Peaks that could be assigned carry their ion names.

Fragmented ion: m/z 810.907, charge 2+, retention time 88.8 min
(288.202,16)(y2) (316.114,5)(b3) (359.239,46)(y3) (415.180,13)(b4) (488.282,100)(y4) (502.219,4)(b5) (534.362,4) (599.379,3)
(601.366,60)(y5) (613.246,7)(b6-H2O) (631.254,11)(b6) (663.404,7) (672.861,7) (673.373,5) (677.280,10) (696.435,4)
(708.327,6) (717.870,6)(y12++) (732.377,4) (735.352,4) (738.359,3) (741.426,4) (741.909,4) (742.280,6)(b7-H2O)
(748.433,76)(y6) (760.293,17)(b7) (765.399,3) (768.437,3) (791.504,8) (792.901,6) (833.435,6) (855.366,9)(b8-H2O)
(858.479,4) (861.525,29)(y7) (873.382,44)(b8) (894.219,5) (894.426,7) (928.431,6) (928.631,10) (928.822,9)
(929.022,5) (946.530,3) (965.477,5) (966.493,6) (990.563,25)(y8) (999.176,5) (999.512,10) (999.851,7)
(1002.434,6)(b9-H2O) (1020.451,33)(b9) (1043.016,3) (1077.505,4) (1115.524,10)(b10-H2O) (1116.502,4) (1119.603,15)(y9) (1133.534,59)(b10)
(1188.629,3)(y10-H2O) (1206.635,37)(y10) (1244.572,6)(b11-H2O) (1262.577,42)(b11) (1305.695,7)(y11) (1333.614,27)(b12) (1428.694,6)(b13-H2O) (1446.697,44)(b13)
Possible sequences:
* ADEVSEELFLEAIR - 0.99
Modifications: none | Chemical formula: C71H113N17O26

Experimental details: Proteolysis: trypsin. Which instrument and fragmentation? LTQ Orbitrap Velos and CID.